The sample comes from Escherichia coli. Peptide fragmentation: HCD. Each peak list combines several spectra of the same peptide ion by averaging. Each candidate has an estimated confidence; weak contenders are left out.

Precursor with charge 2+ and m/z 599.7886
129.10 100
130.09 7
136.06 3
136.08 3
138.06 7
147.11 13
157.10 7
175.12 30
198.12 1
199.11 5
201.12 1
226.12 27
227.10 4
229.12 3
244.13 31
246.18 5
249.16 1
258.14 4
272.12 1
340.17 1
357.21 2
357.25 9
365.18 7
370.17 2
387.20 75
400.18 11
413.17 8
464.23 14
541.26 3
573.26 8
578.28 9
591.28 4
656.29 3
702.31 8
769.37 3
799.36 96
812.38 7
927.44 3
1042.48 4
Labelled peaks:
mz,ion
129.10,a(1)
157.10,b(1)
175.12,y(1)
199.11,internal-PE-CO
227.10,internal-PE
244.13,a(2)
272.12,b(2)
370.17,y(3)-NH3
387.20,y(3)
400.18,y(7)++
413.17,internal-PEAD
464.23,y(8)++
573.26,y(5)
591.28,precursor-NH3++
702.31,y(6)
799.36,y(7)
812.38,b(7)
927.44,y(8)
1042.48,y(9)
Top hit: (carb)-IDKPEADPDR (very high)
Elemental formula: C49H79N15O20
Calculated mass: 1197.5626 Da
Bonds covered: 7 of 9
Order not fixed by the main ion series: A6-D7, P8-D9